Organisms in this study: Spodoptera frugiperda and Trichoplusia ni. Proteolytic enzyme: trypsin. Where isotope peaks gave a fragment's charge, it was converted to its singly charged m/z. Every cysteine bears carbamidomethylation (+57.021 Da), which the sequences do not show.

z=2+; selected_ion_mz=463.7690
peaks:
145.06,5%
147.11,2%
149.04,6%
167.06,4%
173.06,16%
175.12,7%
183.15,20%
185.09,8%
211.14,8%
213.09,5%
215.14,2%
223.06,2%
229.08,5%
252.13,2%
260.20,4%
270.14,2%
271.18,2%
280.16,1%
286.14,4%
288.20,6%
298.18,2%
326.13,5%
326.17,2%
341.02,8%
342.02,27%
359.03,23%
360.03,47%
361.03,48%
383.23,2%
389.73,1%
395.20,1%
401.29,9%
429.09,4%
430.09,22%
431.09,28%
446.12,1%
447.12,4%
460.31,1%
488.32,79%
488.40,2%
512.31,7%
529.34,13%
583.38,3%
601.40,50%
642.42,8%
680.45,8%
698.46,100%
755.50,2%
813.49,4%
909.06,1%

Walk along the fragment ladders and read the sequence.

Since the precursor at m/z 463.7690 has charge 2+, its neutral mass is 925.523 Da.

y ions read from the C-terminal end; the starting point is water plus a proton (19.018):
y1 175.12: +156.10 = R
y2 288.20: +113.08 = L/I
y3 401.29: +113.09 = L/I
y4 488.32: +87.03 = S
y5 601.40: +113.08 = L/I
y6 698.46: +97.06 = P
y7 813.49: +115.03 = D
From the end of the y ladder to the whole peptide (MH+): 113.04 = A with the terminal +42.01

b series, reading in from the N-terminus, initial value a proton (1.007):
b2 229.08: +228.07 = maybe N + N
b3 326.13: +97.05 = P

So the match is (ac)-ADPLSLLR, and its mass works out to 925.523 Da. The mass differences alone cannot distinguish L from I.

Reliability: 0.99
Fragment matches:
y1: 175.12
int(PL-28): 183.15
int(DP-28): 185.09
int(PL): 211.14
int(DP): 213.09
b2: 229.08
y2-17: 271.18
y2: 288.20
int(PLS): 298.18
b3: 326.13
int(DPL): 326.17
y3: 401.29
y4: 488.32
y5: 601.40
y6-18: 680.45
y6: 698.46
y7: 813.49